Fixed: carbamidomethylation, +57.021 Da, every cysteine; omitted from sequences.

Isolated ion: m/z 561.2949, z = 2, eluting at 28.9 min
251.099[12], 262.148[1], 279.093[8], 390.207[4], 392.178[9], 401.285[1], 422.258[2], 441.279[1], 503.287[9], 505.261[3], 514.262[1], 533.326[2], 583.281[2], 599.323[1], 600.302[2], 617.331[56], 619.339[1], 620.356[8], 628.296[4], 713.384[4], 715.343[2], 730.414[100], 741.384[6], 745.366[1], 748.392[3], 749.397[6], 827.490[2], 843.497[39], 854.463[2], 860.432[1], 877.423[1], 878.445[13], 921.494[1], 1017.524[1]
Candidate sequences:
  DYIINLQSR	99%
Elemental formula: C49H80N14O16
Calculated mass: 1120.5877 Da
Bond coverage: 6 of 8
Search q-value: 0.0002
From protein: Putative transcription factor kapC (PDIGIT_LOCUS13564, A0A9W4UP82)
Residues: 155-163
Observed mass: 1120.575 Da
Order taken from the database: D1-Y2, S8-R9
Peak identities:
730.414	y6
617.331	y5
843.497	y7
251.099	a2
503.287	y4
392.178	b3
279.093	b2
390.207	y3
713.384	y6-NH3
505.261	b4
600.302	y5-NH3
262.148	y2
599.323	y5-H2O

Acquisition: The material is from Periconia digitata. Conditions of this sample: strain: Y3 (CNCM I-4278); material: mycelium. Enzyme: trypsin. Acquisition instrument: timsTOF Pro.